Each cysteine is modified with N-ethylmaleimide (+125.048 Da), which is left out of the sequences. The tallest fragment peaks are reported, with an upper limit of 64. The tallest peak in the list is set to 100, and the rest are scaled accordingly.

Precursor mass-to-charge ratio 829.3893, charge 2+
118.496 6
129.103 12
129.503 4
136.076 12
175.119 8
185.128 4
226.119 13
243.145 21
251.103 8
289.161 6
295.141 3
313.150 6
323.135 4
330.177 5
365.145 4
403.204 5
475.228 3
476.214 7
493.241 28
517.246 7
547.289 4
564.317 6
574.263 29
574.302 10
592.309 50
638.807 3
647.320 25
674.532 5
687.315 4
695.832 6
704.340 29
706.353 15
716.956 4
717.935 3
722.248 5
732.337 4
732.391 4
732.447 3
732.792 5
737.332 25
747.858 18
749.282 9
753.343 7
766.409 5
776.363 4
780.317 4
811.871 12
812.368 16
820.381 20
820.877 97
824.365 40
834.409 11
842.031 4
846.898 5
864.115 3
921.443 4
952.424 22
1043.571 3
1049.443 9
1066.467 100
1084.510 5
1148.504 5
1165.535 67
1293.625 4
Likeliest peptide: YSNKVNQSYGNNNR
P(correct): 0.99
Mods: none
Molecular formula: C68H104N24O25
Cleavages seen: 13 of 13
From protein: Apoptosis inhibitor 5 homolog (cass, Q9V431)
Species: Drosophila melanogaster
Residues the ladder does not order: none
Ion assignments: 175.119 (y1); 289.161 (y2); 403.204 (y3); 517.246 (y4); 737.332 (y6); 824.365 (y7); 952.424 (y8); 1066.467 (y9); 1165.535 (y10); 1293.625 (y11); 647.320 (y11²⁺); 704.340 (y12²⁺); 747.858 (y13²⁺); 251.103 (b2); 365.145 (b3); 493.241 (b4); 592.309 (b5); 706.353 (b6); 834.409 (b7); 921.443 (b8); 1084.510 (b9); 1049.443 (y9-NH3); 1148.504 (y10-NH3); 638.807 (y11-NH3²⁺); 695.832 (y12-NH3²⁺); 475.228 (b4-H2O); 476.214 (b4-NH3); 574.302 (b5-H2O); 564.317 (a5); 820.381 (precursor-H2O²⁺); 820.877 (precursor-NH3²⁺); 243.145 (internal-NK); 330.177 (internal-SNK); 136.076 (immonium Y)

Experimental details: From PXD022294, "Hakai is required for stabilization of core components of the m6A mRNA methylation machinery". Source species: Drosophila melanogaster. Conditions of this sample: strain: S2R+; material: cells; silac mix: Hakai knockdown (heavy) vs lacZ control knockdown (light), forward. Digestion: trypsin. Which instrument and fragmentation? Q Exactive Plus and HCD.